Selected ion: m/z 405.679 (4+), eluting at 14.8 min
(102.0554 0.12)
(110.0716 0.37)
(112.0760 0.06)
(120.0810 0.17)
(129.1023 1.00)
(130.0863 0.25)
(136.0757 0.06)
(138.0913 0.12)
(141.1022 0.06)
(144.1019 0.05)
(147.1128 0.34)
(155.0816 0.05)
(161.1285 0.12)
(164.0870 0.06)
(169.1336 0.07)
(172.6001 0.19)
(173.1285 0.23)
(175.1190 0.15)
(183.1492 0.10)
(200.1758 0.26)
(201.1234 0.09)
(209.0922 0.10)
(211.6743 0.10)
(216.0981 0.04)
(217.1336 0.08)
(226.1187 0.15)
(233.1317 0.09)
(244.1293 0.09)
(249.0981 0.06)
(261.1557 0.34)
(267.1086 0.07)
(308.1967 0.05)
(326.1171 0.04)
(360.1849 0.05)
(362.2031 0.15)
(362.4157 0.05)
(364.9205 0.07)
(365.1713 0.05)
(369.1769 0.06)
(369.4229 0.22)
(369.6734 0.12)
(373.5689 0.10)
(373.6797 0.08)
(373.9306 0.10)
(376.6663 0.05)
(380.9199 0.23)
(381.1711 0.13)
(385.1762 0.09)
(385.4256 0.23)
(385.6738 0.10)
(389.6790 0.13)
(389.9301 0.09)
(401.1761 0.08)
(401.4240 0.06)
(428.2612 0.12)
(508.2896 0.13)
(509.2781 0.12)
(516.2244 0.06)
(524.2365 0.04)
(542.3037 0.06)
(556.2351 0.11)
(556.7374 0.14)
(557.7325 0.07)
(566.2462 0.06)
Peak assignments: imm(E) (102.06), imm(H) (110.07), imm(F) (120.08), y1-H2O (129.10), y1-NH3 (130.09), y1 (147.11), y3-H2O 2+ (172.60), a2 (233.13), y2-NH3 (244.13), y2 (261.16), y3 (362.20), precursor-CH4SO 4+ (389.68), precursor-CH4SO 4+ iso1 (389.93), precursor-H2O 4+ (401.18), precursor-NH3 4+ (401.42), b9 2+ (556.24), b9 2+ iso1 (556.74)
Best hit: M[Oxidation]LEHFHEGNM[Oxidation]TNK
P(correct): 0.90
Lower-ranked matches: none
Modifications: oxidation on M1 and oxidation on M10 | Elemental formula: C67H102N20O23S2 | Calculated monoisotopic mass: 1618.6868 Da | Bonds covered: 4 of 12 | Protein match: Putative formate dehydrogenase YrhE (yrhE, Q795Y4) | Protein's organism: Bacillus subtilis

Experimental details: The biological source of the sample is Bacillus subtilis subsp. subtilis str. 168. Whole-cell crosslinking mass spectrometry maps protein-protein interactions in Bacillus subtilis. Cells were crosslinked in suspension with the cleavable crosslinker DSSO, lysed, and this dataset covers the cell debris (insoluble) proteome, digested, enriched and fractionated by strong cation exchange and peptide size exclusion chromatography. Interactions were used to validate AlphaFold-Multimer structural models. The proteins were cleaved with trypsin. Spectra were acquired on Q Exactive HF.